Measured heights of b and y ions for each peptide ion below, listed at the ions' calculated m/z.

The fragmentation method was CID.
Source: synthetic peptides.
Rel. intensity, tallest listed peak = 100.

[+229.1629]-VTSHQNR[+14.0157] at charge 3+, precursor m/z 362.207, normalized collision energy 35
-----
> (189.135 8) "y(1)"
> (216.122 2) "y(3)^2"
> (284.651 30) "y(4)^2"
> (303.178 30) "y(2)"
> (327.692 31) "b(4)^2"
> (329.239 7) "b(1)"
> (378.691 4) "y(6)^2"
> (391.722 21) "b(5)^2"
> (430.286 14) "b(2)"
> (431.236 100) "y(3)"
> (448.743 11) "b(6)^2"
> (517.318 50) "b(3)"
> (568.295 5) "y(4)"
> (654.377 7) "b(4)"
> (655.327 4) "y(5)"
-----

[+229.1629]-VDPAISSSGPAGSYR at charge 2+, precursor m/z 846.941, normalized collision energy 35
-----
> (329.239 7) "b(1)"
> (444.266 61) "b(2)"
> (612.355 5) "b(4)"
> (650.326 2) "y(6)"
> (707.347 3) "y(7)"
> (725.440 7) "b(5)"
> (794.379 4) "y(8)"
> (812.472 3) "b(6)"
> (881.411 4) "y(9)"
> (899.504 1) "b(7)"
> (968.443 14) "y(10)"
> (986.536 2) "b(8)"
> (1043.557 3) "b(9)"
> (1081.527 4) "y(11)"
> (1152.564 1) "y(12)"
> (1211.647 2) "b(11)"
> (1249.617 100) "y(13)"
> (1364.644 8) "y(14)"
> (1518.764 1) "b(14)"
-----

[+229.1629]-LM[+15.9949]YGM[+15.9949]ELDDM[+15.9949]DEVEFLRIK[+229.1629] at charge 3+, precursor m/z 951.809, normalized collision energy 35
-----
> (567.366 25) "y(7)^2"
> (631.887 100) "y(8)^2"
> (762.918 75) "y(10)^2"
> (820.432 75) "y(11)^2"
> (1214.563 25) "b(8)"
-----

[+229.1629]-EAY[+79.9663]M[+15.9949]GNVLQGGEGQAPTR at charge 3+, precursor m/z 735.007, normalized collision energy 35
-----
> (276.167 2) "y(2)"
> (315.172 4) "y(6)^2"
> (359.213 4) "b(1)"
> (373.219 62) "y(3)"
> (408.204 6) "y(8)^2"
> (430.250 6) "b(2)"
> (436.715 4) "y(9)^2"
> (444.257 64) "y(4)"
> (500.744 26) "y(10)^2"
> (557.286 45) "y(11)^2"
> (572.315 13) "y(5)"
> (606.820 11) "y(12)^2"
> (629.337 64) "y(6)"
> (663.842 15) "y(13)^2"
> (673.280 19) "b(3)"
> (692.352 38) "y(14)^2"
> (758.379 15) "y(7)"
> (765.870 6) "y(15)^2"
> (815.401 30) "y(8)"
> (820.315 11) "b(4)"
> (872.422 100) "y(9)"
> (877.336 4) "b(5)"
> (887.385 4) "y(16)^2"
> (922.904 6) "y(17)^2"
> (991.379 19) "b(6)"
> (1000.481 47) "y(10)"
> (1090.448 55) "b(7)"
> (1113.565 13) "y(11)"
> (1203.532 30) "b(8)"
> (1331.590 15) "b(9)"
-----

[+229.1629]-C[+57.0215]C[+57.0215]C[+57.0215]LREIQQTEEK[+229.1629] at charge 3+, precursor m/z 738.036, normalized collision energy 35
-----
> (376.276 65) "y(1)"
> (390.201 22) "b(1)"
> (490.227 30) "b(5)^2"
> (505.318 87) "y(2)"
> (550.232 13) "b(2)"
> (554.749 30) "b(6)^2"
> (611.291 22) "b(7)^2"
> (617.330 4) "y(8)^2"
> (634.361 52) "y(3)"
> (675.320 65) "b(8)^2"
> (695.380 26) "y(9)^2"
> (710.262 43) "b(3)"
> (739.349 9) "b(9)^2"
> (751.922 13) "y(10)^2"
> (789.873 35) "b(10)^2"
> (823.346 39) "b(4)"
> (831.938 26) "y(11)^2"
> (854.394 96) "b(11)^2"
> (863.467 35) "y(5)"
> (911.953 35) "y(12)^2"
> (918.916 100) "b(12)^2"
> (979.447 4) "b(5)"
> (991.526 65) "y(6)"
> (1104.610 22) "y(7)"
> (1108.490 4) "b(6)"
> (1221.574 9) "b(7)"
> (1233.652 13) "y(8)"
> (1349.633 9) "b(8)"
-----

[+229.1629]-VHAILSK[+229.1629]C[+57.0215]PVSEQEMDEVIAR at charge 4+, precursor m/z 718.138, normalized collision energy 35
-----
> (233.652 2) "b(2)^2"
> (246.156 8) "y(2)"
> (269.171 6) "b(3)^2"
> (325.713 16) "b(4)^2"
> (329.239 5) "b(1)"
> (351.693 2) "y(6)^2"
> (359.240 22) "y(3)"
> (382.255 14) "b(5)^2"
> (403.269 8) "b(7)^3"
> (417.213 3) "y(7)^2"
> (425.771 16) "b(6)^2"
> (456.613 32) "b(8)^3"
> (458.309 24) "y(4)"
> (466.298 8) "b(2)"
> (481.734 3) "y(8)^2"
> (488.964 11) "b(9)^3"
> (521.986 32) "b(10)^3"
> (537.335 22) "b(3)"
> (545.763 10) "y(9)^2"
> (550.997 13) "b(11)^3"
> (587.351 24) "y(5)"
> (594.011 35) "b(12)^3"
> (604.400 56) "b(7)^2"
> (610.285 6) "y(10)^2"
> (636.697 71) "b(13)^3"
> (650.419 22) "b(4)"
> (653.801 11) "y(11)^2"
> (674.006 21) "y(15)^3"
> (679.712 76) "b(14)^3"
> (684.415 62) "b(8)^2"
> (702.378 100) "y(6)"
> (703.335 41) "y(12)^2"
> (723.392 6) "b(15)^3"
> (732.942 2) "b(9)^2"
> (740.712 13) "y(17)^3"
> (751.861 16) "y(13)^2"
> (761.734 60) "b(16)^3"
> (763.503 11) "b(5)"
> (778.406 11) "y(18)^3"
> (782.476 70) "b(10)^2"
> (802.085 6) "y(19)^3"
> (804.748 89) "b(17)^3"
> (825.992 25) "b(11)^2"
> (831.877 36) "y(14)^2"
> (833.419 68) "y(7)"
> (837.771 51) "b(18)^3"
> (847.772 6) "y(20)^3"
> (850.535 3) "b(6)"
> (875.466 43) "b(19)^3"
> (890.513 25) "b(12)^2"
> (899.145 13) "b(20)^3"
> (954.542 21) "b(13)^2"
> (962.461 57) "y(8)"
> (1010.506 10) "y(15)^2"
> (1019.064 24) "b(14)^2"
> (1054.022 22) "y(16)^2"
> (1084.584 3) "b(15)^2"
> (1090.520 14) "y(9)"
> (1110.564 17) "y(17)^2"
> (1202.624 2) "y(19)^2"
> (1206.619 2) "b(17)^2"
> (1207.793 2) "b(7)"
> (1219.562 3) "y(10)"
> (1306.594 14) "y(11)"
> (1502.716 2) "y(13)"
> (1662.746 2) "y(14)"
-----

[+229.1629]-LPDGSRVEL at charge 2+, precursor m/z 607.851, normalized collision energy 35
-----
> (343.254 44) "b(1)"
> (428.248 16) "b(6)^2"
> (440.307 1) "b(2)"
> (477.782 6) "b(7)^2"
> (542.303 26) "b(8)^2"
> (555.334 87) "b(3)"
> (612.355 2) "b(4)"
> (660.367 100) "y(6)"
> (699.387 2) "b(5)"
> (775.394 2) "y(7)"
> (855.489 2) "b(6)"
> (872.447 79) "y(8)"
-----

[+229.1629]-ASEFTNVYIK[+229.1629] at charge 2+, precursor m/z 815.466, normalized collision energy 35
-----
> (301.207 16) "b(1)"
> (376.276 72) "y(1)"
> (388.239 15) "b(2)"
> (489.360 62) "y(2)"
> (517.282 51) "b(3)"
> (652.423 100) "y(3)"
> (664.350 39) "b(4)"
> (665.366 2) "y(9)^2"
> (751.492 28) "y(4)"
> (765.398 27) "b(5)"
> (865.534 35) "y(5)"
> (879.441 69) "b(6)"
> (966.582 45) "y(6)"
> (978.509 87) "b(7)"
> (1113.651 64) "y(7)"
> (1141.573 71) "b(8)"
> (1242.693 14) "y(8)"
> (1254.657 58) "b(9)"
> (1329.725 36) "y(9)"
-----

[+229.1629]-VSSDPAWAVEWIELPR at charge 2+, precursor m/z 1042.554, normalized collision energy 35
-----
> (329.239 5) "b(1)"
> (385.256 4) "y(3)"
> (416.271 4) "b(2)"
> (503.303 3) "b(3)"
> (514.298 2) "y(4)"
> (521.290 1) "y(8)^2"
> (618.330 77) "b(4)"
> (627.382 3) "y(5)"
> (786.419 6) "b(6)"
> (813.462 14) "y(6)"
> (878.439 2) "y(15)^2"
> (942.504 9) "y(7)"
> (972.499 7) "b(7)"
> (1112.610 11) "y(9)"
> (1142.604 5) "b(9)"
> (1271.647 12) "b(10)"
> (1298.689 5) "y(10)"
> (1369.726 2) "y(11)"
> (1457.726 4) "b(11)"
> (1466.779 100) "y(12)"
> (1570.810 2) "b(12)"
> (1581.806 3) "y(13)"
> (1668.838 3) "y(14)"
> (1699.853 6) "b(13)"
> (1755.870 9) "y(15)"
> (1812.937 4) "b(14)"
-----